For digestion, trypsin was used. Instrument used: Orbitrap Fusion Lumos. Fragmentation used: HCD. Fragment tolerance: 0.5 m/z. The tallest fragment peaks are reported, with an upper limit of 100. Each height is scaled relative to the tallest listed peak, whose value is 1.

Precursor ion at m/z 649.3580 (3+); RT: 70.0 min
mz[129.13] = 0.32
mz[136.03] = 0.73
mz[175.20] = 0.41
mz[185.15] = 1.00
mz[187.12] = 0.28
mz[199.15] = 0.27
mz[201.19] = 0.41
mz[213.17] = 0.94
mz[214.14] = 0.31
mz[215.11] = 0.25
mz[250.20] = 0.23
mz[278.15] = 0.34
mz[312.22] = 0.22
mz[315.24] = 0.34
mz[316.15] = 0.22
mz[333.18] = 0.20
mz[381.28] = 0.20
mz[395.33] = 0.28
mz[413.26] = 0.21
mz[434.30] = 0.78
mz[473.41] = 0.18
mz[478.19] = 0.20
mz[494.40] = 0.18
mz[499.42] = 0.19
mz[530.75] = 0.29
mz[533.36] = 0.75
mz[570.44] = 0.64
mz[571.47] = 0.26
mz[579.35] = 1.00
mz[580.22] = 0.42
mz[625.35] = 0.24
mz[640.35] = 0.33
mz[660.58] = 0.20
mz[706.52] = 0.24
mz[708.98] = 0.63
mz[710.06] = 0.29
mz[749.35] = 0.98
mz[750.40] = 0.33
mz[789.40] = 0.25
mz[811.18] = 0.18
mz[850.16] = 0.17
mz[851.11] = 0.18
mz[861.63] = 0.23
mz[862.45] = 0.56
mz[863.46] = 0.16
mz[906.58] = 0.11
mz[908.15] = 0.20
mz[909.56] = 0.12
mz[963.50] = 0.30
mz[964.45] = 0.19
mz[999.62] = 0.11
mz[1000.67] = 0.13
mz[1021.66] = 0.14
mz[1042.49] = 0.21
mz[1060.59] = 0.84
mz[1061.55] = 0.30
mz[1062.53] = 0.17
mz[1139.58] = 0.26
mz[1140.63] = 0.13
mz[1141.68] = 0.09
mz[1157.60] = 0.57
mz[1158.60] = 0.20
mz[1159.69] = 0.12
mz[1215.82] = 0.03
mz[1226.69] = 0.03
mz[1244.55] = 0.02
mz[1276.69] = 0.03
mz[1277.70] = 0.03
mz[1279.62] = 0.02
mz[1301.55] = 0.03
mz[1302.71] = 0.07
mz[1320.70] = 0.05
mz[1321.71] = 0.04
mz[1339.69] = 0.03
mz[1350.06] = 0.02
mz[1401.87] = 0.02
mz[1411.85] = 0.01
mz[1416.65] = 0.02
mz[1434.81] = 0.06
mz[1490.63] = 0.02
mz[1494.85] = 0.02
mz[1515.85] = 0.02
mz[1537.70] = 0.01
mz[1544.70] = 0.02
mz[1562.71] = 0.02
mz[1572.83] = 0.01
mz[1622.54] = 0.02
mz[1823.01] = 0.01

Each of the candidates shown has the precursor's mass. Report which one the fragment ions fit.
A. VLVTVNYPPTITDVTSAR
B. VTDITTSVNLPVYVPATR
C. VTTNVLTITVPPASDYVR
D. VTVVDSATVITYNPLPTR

Pick A, VLVTVNYPPTITDVTSAR.

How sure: 0.99
Fragment assignments:
175.20  y1
333.18  y3
434.30  y4
533.36  y5
749.35  y7
862.45  y8
963.50  y9
1060.59  y10
530.75  y10²⁺
1157.60  y11
579.35  y11²⁺
1320.70  y12
1434.81  y13
213.17  b2
312.22  b3
413.26  b4
789.40  b7
851.11  b16²⁺
315.24  y3-H2O
473.41  y9-H2O²⁺
1139.58  y11-H2O
570.44  y11-H2O²⁺
1302.71  y12-H2O
708.98  y13-H2O²⁺
1515.85  y14-H2O
395.33  b4-H2O
494.40  b5-H2O
1494.85  b14-H2O
185.15  a2
136.03  imm. Y
750.40  y7 M+1
863.46  y8 M+1
964.45  y9 M+1
1061.55  y10 M+1
1140.63  y11-H2O M+1
1158.60  y11 M+1
1321.71  y12 M+1